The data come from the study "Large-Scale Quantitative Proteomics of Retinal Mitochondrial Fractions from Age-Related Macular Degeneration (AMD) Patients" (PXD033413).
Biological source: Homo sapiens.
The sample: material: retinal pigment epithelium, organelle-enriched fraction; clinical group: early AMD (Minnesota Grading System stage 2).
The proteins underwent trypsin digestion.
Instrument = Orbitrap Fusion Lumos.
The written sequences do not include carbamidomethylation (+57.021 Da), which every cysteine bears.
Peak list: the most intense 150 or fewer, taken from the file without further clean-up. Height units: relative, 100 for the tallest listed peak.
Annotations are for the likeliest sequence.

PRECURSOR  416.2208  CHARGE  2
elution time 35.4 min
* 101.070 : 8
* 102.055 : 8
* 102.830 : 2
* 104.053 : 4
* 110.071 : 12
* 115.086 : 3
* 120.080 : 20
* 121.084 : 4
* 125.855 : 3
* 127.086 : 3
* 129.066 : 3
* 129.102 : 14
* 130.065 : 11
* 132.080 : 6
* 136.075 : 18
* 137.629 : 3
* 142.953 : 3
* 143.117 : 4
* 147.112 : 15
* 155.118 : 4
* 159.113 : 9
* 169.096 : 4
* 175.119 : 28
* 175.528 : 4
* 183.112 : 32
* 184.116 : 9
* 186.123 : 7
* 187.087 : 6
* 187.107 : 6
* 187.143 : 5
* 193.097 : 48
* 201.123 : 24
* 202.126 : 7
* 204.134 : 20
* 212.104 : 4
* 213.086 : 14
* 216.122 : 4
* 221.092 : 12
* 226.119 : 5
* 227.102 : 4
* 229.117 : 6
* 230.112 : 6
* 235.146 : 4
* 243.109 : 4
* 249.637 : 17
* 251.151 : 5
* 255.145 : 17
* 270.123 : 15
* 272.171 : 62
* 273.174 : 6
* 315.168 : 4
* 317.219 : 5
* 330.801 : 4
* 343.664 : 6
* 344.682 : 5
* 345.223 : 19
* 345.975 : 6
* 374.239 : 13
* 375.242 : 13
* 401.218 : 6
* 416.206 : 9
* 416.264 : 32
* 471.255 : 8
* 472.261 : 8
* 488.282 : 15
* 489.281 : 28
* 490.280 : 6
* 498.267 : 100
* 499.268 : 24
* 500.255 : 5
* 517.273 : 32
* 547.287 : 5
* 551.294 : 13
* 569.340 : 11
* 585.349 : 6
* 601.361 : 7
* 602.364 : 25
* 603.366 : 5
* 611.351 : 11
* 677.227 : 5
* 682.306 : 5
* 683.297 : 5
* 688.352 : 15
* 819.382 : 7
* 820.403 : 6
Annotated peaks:
ion	m/z
immonium E	102.055
immonium Y	136.075
y1	175.119
a2	193.097
b2	221.092
y4^2	249.637
y2-NH3	255.145
y2	272.171
y2 isotope	273.174
y3	401.218
y4	498.267
y4 isotope	499.268
y5	611.351
Peptide call: GYIPEPR (confidence 98%)
Modified residues: none
Calculated mass: 830.4287 Da
Precursor mass error: -1.9 ppm
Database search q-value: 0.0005